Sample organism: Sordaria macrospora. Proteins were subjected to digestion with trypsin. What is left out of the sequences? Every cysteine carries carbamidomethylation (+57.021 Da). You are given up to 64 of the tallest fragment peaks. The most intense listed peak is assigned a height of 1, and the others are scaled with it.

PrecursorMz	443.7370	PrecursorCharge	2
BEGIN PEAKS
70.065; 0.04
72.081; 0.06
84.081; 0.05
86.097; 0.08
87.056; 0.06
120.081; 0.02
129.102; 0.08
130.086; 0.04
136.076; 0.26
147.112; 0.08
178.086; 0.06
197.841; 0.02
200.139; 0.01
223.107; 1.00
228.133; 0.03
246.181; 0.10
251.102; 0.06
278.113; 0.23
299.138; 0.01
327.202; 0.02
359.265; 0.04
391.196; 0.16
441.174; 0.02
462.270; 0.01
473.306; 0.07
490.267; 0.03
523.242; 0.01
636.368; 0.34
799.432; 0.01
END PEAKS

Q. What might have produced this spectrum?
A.
* SYYNIVK | 99%

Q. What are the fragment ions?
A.
72.081	imm(V)
84.081	imm(K-NH3)
86.097	imm(L/I)
87.056	imm(N)
129.102	y1-H2O
130.086	y1-NH3
136.076	imm(Y)
147.112	y1
200.139	int. NI-CO
223.107	a2
228.133	int. NI
246.181	y2
251.102	b2
278.113	int. YN
327.202	int. NIV
359.265	y3
391.196	int. YNI
441.174	int. YYN
473.306	y4
490.267	int. YNIV
636.368	y5
799.432	y6

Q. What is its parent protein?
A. Vacuolar protein sorting-associated protein 1 (SMACR_04485, A0A8S8ZX08), residues 628 to 634.